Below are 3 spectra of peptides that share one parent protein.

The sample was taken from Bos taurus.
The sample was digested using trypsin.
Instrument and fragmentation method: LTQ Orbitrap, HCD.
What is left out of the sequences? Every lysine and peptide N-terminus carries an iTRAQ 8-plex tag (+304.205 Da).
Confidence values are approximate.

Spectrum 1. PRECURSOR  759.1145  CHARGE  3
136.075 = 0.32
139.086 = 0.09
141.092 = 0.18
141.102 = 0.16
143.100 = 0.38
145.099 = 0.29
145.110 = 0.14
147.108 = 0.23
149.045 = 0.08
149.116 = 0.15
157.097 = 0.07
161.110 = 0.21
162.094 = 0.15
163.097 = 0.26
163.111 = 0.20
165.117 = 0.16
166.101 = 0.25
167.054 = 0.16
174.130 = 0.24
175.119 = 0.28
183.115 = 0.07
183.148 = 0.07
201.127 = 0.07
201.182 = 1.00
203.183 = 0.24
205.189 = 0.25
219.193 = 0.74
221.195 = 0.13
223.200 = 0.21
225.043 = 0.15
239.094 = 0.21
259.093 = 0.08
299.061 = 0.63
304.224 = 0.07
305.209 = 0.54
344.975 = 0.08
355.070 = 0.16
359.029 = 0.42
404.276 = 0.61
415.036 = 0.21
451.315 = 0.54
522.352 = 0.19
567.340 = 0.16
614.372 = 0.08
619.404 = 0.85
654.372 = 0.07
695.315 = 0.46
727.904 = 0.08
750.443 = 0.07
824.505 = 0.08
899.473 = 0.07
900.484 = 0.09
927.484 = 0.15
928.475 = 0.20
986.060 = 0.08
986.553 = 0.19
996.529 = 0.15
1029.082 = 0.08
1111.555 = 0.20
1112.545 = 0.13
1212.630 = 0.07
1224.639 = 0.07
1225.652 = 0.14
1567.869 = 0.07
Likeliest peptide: VYSLNDDLKPAK 99%
Annotation:
136.075 → immonium Y
305.209 → whole tag
404.276 → b1
451.315 → y1
522.352 → y2
567.340 → b2
619.404 → y3
654.372 → b3
996.529 → b6
1111.555 → b7
1224.639 → b8

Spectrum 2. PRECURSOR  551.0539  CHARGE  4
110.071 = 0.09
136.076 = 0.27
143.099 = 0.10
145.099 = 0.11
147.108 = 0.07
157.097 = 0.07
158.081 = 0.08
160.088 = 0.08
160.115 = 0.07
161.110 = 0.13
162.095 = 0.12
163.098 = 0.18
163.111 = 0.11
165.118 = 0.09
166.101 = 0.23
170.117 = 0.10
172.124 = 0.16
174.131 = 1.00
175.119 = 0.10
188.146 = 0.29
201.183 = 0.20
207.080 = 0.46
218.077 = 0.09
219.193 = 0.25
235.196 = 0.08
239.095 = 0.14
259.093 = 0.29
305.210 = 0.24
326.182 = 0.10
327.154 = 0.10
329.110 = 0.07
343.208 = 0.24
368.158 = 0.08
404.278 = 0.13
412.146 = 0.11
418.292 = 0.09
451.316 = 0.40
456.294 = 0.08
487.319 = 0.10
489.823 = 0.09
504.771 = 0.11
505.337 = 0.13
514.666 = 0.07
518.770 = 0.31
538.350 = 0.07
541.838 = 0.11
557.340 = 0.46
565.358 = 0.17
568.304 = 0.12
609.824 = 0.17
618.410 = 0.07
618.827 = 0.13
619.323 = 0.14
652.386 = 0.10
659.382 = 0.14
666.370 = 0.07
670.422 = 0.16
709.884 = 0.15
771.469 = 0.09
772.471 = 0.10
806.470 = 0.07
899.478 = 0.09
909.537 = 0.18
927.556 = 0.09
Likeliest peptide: VTYSSGHVTLSAENK 99%
Annotation:
110.071 → immonium H
136.076 → immonium Y
305.210 → whole tag
404.278 → b1
451.316 → y1
487.319 → b2-18
518.770 → b7^2
565.358 → y2
568.304 → b8^2
609.824 → b9-18^2
618.827 → b9^2
666.370 → b10-18^2
709.884 → b11-18^2
899.478 → b6

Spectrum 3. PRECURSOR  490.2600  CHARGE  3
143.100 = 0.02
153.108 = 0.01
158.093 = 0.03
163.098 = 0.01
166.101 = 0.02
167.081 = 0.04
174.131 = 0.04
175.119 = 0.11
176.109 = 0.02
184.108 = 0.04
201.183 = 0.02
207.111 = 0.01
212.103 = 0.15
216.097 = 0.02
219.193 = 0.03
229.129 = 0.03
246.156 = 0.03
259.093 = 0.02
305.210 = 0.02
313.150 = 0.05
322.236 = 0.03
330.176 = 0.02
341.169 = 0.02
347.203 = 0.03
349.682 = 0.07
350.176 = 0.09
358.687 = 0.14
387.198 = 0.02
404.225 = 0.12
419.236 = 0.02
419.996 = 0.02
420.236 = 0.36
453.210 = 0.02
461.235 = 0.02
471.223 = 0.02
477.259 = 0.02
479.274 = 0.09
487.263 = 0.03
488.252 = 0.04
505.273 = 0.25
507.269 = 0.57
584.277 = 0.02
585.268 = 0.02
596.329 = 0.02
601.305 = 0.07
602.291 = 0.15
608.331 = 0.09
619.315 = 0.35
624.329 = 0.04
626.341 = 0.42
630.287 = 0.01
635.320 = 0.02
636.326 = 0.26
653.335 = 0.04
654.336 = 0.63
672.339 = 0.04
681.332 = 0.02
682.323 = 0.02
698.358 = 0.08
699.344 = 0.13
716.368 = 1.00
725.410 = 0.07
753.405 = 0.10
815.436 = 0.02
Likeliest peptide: DSFVPNTGTAR 99%
Annotation:
158.093 → y1-17
175.119 → y1
184.108 → internal PN-28
212.103 → internal PN
216.097 → internal NT
229.129 → y2-17
246.156 → y2
305.210 → whole tag
313.150 → internal PNT
330.176 → y3-17
347.203 → y3
349.682 → y7-18^2
350.176 → y7-17^2
358.687 → y7^2
387.198 → y4-17
404.225 → y4
420.236 → b1
471.223 → internal PNTGT
479.274 → a2
487.263 → y5-18
505.273 → y5
507.269 → b2
601.305 → y6-18
602.291 → y6-17
619.315 → y6
626.341 → a3
636.326 → b3-18
654.336 → b3
698.358 → y7-18
699.344 → y7-17
716.368 → y7
725.410 → a4
753.405 → b4
815.436 → y8

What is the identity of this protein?
Complement component 5 (C5, A0A0F6QMJ3).